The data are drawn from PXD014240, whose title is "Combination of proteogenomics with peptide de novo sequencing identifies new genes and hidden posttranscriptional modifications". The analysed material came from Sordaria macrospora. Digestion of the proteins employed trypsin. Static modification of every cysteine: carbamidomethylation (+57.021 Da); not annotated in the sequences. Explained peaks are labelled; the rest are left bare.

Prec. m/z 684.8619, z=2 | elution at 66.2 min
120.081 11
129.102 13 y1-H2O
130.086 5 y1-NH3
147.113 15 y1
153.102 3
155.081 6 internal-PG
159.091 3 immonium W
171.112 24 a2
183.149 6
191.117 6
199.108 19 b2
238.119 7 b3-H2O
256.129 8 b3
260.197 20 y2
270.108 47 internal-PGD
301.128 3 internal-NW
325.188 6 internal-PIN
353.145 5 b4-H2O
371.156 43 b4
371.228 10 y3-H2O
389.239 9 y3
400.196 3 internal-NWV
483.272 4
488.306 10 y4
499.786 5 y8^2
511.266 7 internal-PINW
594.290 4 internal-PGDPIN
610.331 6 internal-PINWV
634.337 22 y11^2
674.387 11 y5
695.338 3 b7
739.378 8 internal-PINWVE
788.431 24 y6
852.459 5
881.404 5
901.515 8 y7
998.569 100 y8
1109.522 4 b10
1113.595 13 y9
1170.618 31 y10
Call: TPGDPINWVELK - 99%
Modifications: none
Elemental formula: C63H97N15O19
Calculated mass: 1367.7085 Da
Error: +0.5 ppm
Cleavages seen: 11 of 11
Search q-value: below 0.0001
Organism: Sordaria macrospora
Neutral mass: 1367.709 Da